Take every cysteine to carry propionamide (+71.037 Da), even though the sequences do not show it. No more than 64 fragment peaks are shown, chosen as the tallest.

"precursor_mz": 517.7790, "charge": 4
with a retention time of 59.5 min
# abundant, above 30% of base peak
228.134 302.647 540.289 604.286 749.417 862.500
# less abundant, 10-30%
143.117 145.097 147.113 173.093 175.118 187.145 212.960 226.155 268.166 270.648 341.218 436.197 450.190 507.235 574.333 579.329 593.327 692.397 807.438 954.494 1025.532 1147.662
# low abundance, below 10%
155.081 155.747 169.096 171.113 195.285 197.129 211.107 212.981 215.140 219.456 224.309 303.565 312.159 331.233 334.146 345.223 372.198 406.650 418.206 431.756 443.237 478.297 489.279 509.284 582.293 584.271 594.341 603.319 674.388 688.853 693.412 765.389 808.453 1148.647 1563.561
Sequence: LNLPKPQQIDFAVPANM[+15.9949]R
ID confidence: fairly high, 90%
Chemical formula: C92H150N26O26S
Share of listed intensity explained: 42%
Bond coverage: 6 of 17
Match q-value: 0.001
Protein's organism: Bos taurus
Order taken from the database: L1-N2, P4-V13, N16-M17
Peak assignments: 175.118 [y1] | 436.197 [y3] | 507.235 [y4] | 604.286 [y5] | 302.647 [y5++] | 228.134 [b2] | 341.218 [b3] | 372.198 [y3-CH4SO] | 443.237 [y4-CH4SO] | 540.289 [y5-CH4SO] | 270.648 [y5-CH4SO++] | 211.107 [b2-NH3] | 808.453 [b15-NH3++] | 268.166 [internal-AVP] | 579.329 [internal-PKPQQ]
Probably mixed in: ATIGVDFALK, charge 2, m/z 517.80; its peaks: 147.113 [y1] | 173.093 [b2] | 331.233 [y3] | 593.327 [y5] | 692.397 [y6] | 749.417 [y7] | 862.500 [y8]

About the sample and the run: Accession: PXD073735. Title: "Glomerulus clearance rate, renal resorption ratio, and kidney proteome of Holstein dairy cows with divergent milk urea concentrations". This sample is of Bos taurus origin. Experimental condition: strain: German Holstein; material: kidney cortex and medulla; medium: total mixed ration, 15% crude protein. Proteolysis: trypsin. The spectra were recorded on Q Exactive HF.